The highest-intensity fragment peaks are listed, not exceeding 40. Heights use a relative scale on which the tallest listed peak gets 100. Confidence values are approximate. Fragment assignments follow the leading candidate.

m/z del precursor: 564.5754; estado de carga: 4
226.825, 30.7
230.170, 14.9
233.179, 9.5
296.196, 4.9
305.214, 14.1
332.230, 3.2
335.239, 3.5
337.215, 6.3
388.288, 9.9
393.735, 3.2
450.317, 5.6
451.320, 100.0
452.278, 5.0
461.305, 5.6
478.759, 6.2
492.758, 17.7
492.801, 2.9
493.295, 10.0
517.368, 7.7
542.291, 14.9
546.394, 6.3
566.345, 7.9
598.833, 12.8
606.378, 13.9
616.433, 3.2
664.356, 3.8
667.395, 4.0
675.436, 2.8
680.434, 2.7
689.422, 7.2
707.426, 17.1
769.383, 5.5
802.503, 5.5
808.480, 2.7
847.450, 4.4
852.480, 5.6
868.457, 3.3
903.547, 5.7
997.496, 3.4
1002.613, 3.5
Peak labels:
451.32 y1
808.48 y4
493.30 b2
606.38 b3
707.43 b4
903.55 b6
1002.61 b7
546.39 y2-H2O
675.44 y3-H2O
296.20 int(PVV)
305.21 intact tag
Best match: [TMTpro]-STLTPVVISNMDEIK[TMTpro] 0.99
PTMs: a TMTpro tag on the N-terminus and a TMTpro tag on K15; Elemental formula: C87[13C]14H173N19[15N]4O31S; Error: -0.7 ppm; Matched intensity: 46%; Bond coverage: 7 of 14; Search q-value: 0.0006; Measured neutral mass: 2254.272 Da; Order not shown by the fragments: S1-T2, P5-V6, I8-M11, D12-I14

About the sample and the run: The protein sample was treated with trypsin for digestion. These spectra were measured on Orbitrap Fusion Lumos.